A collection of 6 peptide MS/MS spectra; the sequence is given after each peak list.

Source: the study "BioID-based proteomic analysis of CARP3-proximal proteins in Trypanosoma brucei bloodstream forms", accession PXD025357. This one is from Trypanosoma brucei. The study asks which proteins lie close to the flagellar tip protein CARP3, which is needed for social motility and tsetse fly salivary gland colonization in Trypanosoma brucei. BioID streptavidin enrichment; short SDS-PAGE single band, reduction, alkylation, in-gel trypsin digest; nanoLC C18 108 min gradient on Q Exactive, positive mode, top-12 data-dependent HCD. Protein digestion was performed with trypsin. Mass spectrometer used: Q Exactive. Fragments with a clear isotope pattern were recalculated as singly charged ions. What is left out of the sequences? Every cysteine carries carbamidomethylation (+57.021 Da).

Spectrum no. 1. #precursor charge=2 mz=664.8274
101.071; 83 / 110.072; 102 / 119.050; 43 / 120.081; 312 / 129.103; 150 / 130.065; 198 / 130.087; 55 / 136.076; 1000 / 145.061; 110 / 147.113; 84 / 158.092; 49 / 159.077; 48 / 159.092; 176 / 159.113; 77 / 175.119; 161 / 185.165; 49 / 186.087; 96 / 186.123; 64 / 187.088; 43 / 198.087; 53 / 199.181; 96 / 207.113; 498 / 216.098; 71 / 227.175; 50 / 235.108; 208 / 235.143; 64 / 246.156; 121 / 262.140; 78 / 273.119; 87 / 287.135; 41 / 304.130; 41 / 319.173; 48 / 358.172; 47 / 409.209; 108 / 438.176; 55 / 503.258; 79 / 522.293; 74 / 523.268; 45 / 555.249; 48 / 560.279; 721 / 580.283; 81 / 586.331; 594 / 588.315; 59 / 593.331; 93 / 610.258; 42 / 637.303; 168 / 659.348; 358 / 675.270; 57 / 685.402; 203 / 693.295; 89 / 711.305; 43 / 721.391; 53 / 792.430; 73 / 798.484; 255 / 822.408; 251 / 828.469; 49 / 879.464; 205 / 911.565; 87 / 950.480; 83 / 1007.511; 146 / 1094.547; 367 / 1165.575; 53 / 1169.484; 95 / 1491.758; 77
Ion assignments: 147.113 y1+ +K | 262.140 y2+ +D | 409.209 y3+ +F | 522.293 y4+ +L | 593.331 y5+ +A | 721.391 y6+ +Q | 792.430 y7+ +A | 879.464 y8+ +S | 1007.511 y10+ +GA | 1094.547 y11+ +S | 1165.575 y12+ +A | 235.108 b2+ +YA | 129.103 y1-H2O+ | 130.087 y1-NH3+ | 304.130 b3-H2O+ | 207.113 a2+ | 198.087 internal ASG-H2O | 216.098 internal ASG | 287.135 internal SAQ | 358.172 internal ASAQ | 101.071 Imm-Q | 120.081 Imm-F | 136.076 Imm-Y
Match: YASGASAQALFDK [secure]
Modifications: none
Elemental formula: C59H89N15O20
Mass error: -0.4 ppm
Intensity explained: 43%
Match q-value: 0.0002
Order not shown by the fragments: G4-A5

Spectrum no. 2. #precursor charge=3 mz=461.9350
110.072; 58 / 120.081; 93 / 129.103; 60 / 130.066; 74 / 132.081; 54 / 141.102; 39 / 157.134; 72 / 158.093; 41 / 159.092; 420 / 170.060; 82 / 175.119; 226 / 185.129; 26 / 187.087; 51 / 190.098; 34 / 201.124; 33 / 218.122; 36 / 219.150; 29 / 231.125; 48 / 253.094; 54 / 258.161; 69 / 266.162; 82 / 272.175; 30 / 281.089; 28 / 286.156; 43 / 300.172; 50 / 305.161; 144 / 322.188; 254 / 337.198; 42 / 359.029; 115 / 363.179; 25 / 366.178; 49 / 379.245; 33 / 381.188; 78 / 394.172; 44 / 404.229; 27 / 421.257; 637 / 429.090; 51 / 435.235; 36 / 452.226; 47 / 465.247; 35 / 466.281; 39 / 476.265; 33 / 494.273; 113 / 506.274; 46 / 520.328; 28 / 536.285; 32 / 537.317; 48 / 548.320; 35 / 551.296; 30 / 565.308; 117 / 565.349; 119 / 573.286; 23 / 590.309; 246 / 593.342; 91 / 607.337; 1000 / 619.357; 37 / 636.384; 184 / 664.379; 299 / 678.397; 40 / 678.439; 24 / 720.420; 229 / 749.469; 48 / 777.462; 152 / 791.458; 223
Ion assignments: 175.119 y1+ +R | 322.188 y2+ +F | 421.257 y3+ +V | 607.337 y4+ +W | 720.420 y5+ +L | 791.458 y6+ +A | 266.162 b2+ +KH | 381.188 b3+ +D | 494.273 b4+ +I | 593.342 b5+ +V | 664.379 b6+ +A | 777.462 b7+ +L | 158.093 y1-NH3+ | 305.161 y2-NH3+ | 404.229 y3-NH3+ | 590.309 y4-NH3+ | 363.179 b3-H2O+ | 476.265 b4-H2O+ | 466.281 a4+ | 565.349 a5+ | 636.384 a6+ | 749.469 a7+ | 157.134 internal AL-CO | 185.129 internal AL | 253.094 internal HD | 258.161 internal WV-CO | 272.175 internal LW-CO | 286.156 internal WV | 300.172 internal LW | 366.178 internal HDI | 465.247 internal HDIV | 110.072 Imm-H | 120.081 Imm-F | 159.092 Imm-W
Match: KHDIVALWVFR [secure]
Modifications: none
Elemental formula: C67H102N18O14
Mass error: +0.6 ppm
Intensity explained: 79%
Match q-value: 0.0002
Order not shown by the fragments: K1-H2

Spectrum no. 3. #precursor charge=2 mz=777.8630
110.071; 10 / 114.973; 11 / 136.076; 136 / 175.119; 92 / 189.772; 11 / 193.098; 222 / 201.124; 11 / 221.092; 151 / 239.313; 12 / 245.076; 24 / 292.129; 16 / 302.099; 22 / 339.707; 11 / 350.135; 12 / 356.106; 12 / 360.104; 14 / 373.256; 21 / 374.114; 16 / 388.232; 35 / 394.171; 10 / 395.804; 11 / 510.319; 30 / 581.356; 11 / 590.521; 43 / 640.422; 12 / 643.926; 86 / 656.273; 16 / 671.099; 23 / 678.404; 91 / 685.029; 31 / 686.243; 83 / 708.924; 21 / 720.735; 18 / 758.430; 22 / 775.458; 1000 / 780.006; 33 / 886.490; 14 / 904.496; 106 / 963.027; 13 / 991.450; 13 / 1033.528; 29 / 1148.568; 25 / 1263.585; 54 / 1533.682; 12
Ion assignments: 175.119 y1+ +R | 373.256 y3+ +VV | 510.319 y4+ +H | 581.356 y5+ +A | 678.404 y6+ +P | 775.458 y7+ +P | 388.232 y7++ | 904.496 y8+ +E | 1148.568 y10+ +DE | 1263.585 y11+ +D | 221.092 b2+ +GY | 292.129 b3+ +A | 758.430 y7-NH3+ | 886.490 y8-H2O+ | 193.098 a2+ | 245.076 internal DE | 302.099 internal ADD | 350.135 internal YAD | 360.104 internal DDE | 110.071 Imm-H | 136.076 Imm-Y
Match: GYADDEEPPAHVVR [secure]
Modifications: none
Elemental formula: C67H99N19O24
Mass error: +0.3 ppm
Intensity explained: 80%
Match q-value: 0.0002
Order not shown by the fragments: G1-Y2, D5-E6

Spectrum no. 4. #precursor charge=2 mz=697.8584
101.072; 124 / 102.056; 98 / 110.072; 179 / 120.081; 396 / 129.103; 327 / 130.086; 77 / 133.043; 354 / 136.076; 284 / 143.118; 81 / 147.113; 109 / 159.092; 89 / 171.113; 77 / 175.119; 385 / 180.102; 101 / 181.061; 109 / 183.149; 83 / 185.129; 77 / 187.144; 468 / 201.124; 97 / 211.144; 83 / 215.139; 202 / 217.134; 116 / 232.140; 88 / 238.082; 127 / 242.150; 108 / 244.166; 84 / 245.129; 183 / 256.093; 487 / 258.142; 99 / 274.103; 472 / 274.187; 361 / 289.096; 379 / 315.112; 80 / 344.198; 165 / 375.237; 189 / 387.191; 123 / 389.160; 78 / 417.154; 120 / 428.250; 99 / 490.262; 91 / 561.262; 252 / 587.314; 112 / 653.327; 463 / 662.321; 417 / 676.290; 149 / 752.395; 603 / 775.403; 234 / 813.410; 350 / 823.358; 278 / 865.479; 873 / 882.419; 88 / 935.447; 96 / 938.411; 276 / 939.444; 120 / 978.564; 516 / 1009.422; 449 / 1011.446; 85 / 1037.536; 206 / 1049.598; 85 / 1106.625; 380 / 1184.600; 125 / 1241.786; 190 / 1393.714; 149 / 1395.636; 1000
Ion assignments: 175.119 y1+ +R | 375.237 y3+ +VT | 490.262 y4+ +D | 653.327 y5+ +Y | 752.395 y6+ +V | 865.479 y7+ +L | 978.564 y8+ +L | 1049.598 y9+ +A | 1106.625 y10+ +G | 289.096 b3+ +GAC | 417.154 b5+ +GA | 101.072 a2+ | 389.160 a5+ | 242.150 internal GAL | 133.043 Imm-C(cam) | 136.076 Imm-Y
Match: GACGALLVYDVTR [secure]
Modifications: only the fixed ones
Elemental formula: C60H99N17O19S
Mass error: -0.1 ppm
Intensity explained: 34%
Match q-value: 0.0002
Order not shown by the fragments: G1-C3, V11-T12

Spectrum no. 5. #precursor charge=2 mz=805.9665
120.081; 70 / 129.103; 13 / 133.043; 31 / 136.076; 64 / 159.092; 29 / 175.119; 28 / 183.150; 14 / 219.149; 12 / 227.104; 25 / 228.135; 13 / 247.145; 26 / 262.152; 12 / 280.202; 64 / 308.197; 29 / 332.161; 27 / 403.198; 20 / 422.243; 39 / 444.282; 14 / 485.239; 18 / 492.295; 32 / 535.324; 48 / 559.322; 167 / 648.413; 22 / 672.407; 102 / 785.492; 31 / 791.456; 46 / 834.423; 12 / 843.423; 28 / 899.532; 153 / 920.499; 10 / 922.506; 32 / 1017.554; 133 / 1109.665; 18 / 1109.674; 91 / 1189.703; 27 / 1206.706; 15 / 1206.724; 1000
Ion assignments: 175.119 y1+ +R | 262.152 y2+ +S | 559.322 y5+ +PSL | 672.407 y6+ +L | 785.492 y7+ +I | 899.532 y8+ +N | 1109.665 y10+ +PI | 1206.724 y11+ +P | 1189.703 y11-NH3+ | 485.239 b4-NH3+ | 922.506 b8-NH3+ | 228.135 internal IN | 308.197 internal PPI | 422.243 internal PPIN | 535.324 internal PPINI | 648.413 internal PPINIL | 136.076 Imm-Y
Match: QLYPPINILPSLSR [secure]
Modifications: none
Elemental formula: C75H123N19O20
Mass error: -0.5 ppm
Intensity explained: 72%
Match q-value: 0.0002
Order not shown by the fragments: Q1-Y3, P5-I6, P10-L12

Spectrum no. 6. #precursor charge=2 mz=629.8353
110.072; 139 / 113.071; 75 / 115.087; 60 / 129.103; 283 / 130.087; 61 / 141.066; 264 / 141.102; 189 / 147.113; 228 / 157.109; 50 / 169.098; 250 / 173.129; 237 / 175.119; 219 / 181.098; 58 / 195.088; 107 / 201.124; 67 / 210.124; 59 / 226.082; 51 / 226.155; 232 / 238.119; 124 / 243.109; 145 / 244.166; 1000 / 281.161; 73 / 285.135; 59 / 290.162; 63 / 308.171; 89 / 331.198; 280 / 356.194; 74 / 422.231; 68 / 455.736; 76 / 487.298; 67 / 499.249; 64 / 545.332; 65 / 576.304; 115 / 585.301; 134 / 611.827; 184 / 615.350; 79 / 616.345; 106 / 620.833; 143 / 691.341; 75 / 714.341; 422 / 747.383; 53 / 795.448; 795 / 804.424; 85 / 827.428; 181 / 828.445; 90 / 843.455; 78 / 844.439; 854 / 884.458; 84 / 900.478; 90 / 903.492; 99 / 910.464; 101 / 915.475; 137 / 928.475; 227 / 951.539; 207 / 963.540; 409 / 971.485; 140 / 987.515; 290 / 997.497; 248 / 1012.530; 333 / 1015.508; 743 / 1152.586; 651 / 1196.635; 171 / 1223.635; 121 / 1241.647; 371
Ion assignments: 147.113 y1+ +K | 244.166 y2+ +P | 331.198 y3+ +S | 545.332 y5+ +LT | 585.301 b5+ | 714.341 b6+ +E | 827.428 b7+ +L | 928.475 b8+ +T | 1015.508 b9+ +S | 129.103 y1-H2O+ | 130.087 y1-NH3+ | 226.155 y2-H2O+ | 910.464 b8-H2O+ | 455.736 b8-H2O++ | 997.497 b9-H2O+ | 499.249 b9-H2O++ | 900.478 a8+ | 987.515 a9+ | 620.833 p-H2O++
Match: RVEAEELTSPK [secure]
Modifications: none
Elemental formula: C53H91N15O20
Mass error: -0.3 ppm
Intensity explained: 38%
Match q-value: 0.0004
Order not shown by the fragments: R1-E5